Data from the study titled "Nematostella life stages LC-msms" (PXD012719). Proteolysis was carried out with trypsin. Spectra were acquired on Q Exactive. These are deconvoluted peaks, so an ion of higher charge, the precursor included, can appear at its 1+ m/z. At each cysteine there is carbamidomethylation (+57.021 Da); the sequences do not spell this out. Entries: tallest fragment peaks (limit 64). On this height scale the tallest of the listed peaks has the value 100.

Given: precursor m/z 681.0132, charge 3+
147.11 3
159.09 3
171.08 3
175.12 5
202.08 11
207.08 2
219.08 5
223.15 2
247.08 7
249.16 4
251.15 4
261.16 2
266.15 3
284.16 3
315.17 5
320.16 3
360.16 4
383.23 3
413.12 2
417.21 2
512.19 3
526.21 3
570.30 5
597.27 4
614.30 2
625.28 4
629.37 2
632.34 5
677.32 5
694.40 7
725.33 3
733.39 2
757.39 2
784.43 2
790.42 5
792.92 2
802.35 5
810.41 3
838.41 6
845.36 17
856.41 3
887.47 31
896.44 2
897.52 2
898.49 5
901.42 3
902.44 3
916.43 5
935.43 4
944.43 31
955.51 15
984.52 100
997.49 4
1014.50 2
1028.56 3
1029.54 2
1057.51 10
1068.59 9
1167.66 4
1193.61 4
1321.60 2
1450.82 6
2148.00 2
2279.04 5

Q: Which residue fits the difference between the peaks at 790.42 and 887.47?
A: Peak-to-peak difference 97.05; matches proline (P), residue mass 97.05.

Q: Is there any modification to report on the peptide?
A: Yes. The peptide carries the following: carbamylation on the N-terminus.

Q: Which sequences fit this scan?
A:
* [Carbamyl]-YLLHCDVIPPLCEQLK, probability 0.90

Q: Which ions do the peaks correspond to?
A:
147.11  y1
207.08  b1
223.15  internal LH-CO
251.15  internal LH
320.16  b2
512.19  internal HCDV
526.21  internal LHCD
570.30  b4
597.27  internal PPLCE
677.32  y5
725.33  internal PPLCEQ
790.42  y6
845.36  b6
887.47  y7
916.43  a7
944.43  b7
984.52  y8
1057.51  b8

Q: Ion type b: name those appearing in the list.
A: b1, b2, b4, b6, b7 and b8.

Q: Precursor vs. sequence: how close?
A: By calculation the m/z is 681.0130, which means an error of +0.3 ppm.

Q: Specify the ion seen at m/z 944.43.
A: m/z 944.43 is assigned as b7, that is, the first 7 residues (YLLHCDV), charge 1+.

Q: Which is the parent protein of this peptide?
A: Importin subunit alpha (NEMVEDRAFT_v1g195115, A7T055), residues 405 to 420.